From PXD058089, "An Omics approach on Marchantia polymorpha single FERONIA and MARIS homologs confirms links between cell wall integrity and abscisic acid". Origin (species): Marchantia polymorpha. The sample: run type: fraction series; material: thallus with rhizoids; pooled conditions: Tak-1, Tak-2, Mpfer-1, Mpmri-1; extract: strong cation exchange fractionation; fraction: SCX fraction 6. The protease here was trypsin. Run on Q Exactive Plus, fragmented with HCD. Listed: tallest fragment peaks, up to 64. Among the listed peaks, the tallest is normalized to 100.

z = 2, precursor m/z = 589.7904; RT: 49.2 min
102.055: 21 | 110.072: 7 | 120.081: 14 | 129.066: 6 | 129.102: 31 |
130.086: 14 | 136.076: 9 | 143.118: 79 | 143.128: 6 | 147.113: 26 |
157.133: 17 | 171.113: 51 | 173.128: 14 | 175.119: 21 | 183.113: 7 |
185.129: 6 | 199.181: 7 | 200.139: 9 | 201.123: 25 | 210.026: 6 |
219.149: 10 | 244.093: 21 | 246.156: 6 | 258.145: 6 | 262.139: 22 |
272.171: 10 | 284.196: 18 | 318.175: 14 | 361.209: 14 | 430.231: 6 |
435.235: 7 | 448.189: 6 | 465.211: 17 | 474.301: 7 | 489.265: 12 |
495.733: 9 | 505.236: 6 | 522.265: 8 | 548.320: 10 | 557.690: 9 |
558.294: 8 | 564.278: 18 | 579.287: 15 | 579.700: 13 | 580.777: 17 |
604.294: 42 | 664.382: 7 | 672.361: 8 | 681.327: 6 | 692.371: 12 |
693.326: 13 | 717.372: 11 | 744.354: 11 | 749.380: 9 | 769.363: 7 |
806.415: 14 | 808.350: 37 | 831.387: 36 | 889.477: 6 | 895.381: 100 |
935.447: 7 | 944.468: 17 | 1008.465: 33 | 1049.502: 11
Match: GLLSDEVM[+15.9949]GNK
Confidence: almost certain, 99%
Theoretical neutral mass: 1177.5649 Da | Error: +1.2 ppm | Explained intensity: 56% | Bond coverage: 8 of 10
Fragment assignments: [(102.055, "immonium E"), (129.102, "y1-H2O"), (130.086, "y1-NH3"), (143.118, "a2"), (147.113, "y1"), (171.113, "b2"), (173.128, "internal-LS-CO"), (183.113, "internal-LS-H2O"), (201.123, "internal-LS"), (284.196, "b3"), (318.175, "y3"), (465.211, "y4"), (495.733, "y9-H2O++"), (564.278, "y5"), (693.326, "y6"), (744.354, "y7-CH4SO"), (808.350, "y7"), (831.387, "y8-CH4SO"), (895.381, "y8"), (944.468, "y9-CH4SO"), (1008.465, "y9")]